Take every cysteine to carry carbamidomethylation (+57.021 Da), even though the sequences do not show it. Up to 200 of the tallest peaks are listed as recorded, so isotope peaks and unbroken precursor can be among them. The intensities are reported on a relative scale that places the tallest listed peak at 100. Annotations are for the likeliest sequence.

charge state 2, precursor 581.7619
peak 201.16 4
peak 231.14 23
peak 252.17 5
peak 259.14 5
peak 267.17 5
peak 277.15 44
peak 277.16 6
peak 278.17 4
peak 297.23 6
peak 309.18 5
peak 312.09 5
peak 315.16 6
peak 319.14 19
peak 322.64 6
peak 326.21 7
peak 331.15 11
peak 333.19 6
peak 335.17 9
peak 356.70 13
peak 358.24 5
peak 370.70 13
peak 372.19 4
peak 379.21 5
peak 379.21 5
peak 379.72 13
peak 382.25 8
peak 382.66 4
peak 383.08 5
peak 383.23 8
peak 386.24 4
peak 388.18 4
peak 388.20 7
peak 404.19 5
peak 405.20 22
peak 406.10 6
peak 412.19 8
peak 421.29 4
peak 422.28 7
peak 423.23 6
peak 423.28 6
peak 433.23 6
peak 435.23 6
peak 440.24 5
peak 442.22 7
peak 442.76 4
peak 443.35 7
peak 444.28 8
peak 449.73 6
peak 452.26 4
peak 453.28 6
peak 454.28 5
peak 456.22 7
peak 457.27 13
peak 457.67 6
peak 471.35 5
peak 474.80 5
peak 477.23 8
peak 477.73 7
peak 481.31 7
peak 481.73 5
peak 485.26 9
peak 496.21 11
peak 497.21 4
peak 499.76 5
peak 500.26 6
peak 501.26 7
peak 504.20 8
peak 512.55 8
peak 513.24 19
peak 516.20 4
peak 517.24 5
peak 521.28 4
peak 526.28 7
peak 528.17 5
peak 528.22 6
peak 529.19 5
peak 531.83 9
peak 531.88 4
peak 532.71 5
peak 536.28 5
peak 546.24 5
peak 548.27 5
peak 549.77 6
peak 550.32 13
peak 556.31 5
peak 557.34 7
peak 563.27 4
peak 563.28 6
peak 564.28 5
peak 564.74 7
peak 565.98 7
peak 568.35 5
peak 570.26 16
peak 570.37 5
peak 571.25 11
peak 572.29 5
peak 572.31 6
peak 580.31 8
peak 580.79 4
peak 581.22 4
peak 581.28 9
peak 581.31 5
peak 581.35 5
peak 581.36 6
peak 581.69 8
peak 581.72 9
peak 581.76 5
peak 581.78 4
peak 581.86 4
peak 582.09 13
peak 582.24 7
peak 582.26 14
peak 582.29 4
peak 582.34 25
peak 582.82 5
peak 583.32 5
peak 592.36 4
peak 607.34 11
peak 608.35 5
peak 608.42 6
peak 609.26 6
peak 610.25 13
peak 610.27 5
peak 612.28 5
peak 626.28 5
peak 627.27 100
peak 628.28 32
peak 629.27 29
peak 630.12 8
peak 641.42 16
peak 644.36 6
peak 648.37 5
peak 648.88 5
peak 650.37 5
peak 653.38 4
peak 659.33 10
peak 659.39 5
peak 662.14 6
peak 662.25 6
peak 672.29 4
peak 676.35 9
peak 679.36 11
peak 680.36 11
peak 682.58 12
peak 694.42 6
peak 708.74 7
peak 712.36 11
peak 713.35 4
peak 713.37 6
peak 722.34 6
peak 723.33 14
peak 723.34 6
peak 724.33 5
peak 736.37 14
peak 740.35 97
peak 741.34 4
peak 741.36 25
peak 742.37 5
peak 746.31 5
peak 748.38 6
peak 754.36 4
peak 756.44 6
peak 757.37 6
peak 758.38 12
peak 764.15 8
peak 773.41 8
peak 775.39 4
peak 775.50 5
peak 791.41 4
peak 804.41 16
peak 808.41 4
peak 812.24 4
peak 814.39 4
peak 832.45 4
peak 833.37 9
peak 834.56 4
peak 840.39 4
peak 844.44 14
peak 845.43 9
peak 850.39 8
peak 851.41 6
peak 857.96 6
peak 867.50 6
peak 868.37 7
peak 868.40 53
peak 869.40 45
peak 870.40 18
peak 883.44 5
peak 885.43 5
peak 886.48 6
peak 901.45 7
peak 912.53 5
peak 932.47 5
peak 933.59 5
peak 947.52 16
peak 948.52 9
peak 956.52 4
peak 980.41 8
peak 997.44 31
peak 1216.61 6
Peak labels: y4 = 536.28, y6 +GG = 650.37, y8 +PP = 844.44, y9 +G = 901.45, b3 +NM(+15.99)G = 319.14, b5 +PP = 513.24, b6 +G = 570.26, b7 +G = 627.27, b8 +L = 740.35, b9 +Q = 868.40, b10 +E = 997.44, y2-H2O = 277.15, y3-H2O = 405.20, y9-H2O = 883.44, b5-NH3 = 496.21, b7-H2O = 609.26, b7-NH3 = 610.25, b8-H2O = 722.34, b8-NH3 = 723.33, b9-H2O = 850.39, b10-NH3 = 980.41, a4 = 388.20, a5 = 485.26, a8 = 712.36, b5-NH3 M+1 = 497.21, b7 M+1 = 628.28, b8 M+1 = 741.34, y8 M+1 = 845.43
Proposed peptide: NM(+15.99)GPPGGLQEF (high, 99%)
Theoretical neutral mass: 1161.5125 Da
Error: -2.8 ppm
Matched intensity: 32%
Protein's organism: Homo sapiens
Stretches of unproven order: N1-M2

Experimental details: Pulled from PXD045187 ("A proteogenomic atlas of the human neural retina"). Species: Homo sapiens. The sample: material: neural retina; clinical group: healthy (no visual impairment). Enzyme: chymotrypsin. Recorded on timsTOF Pro 2. Fragment tolerance: 0.5 m/z.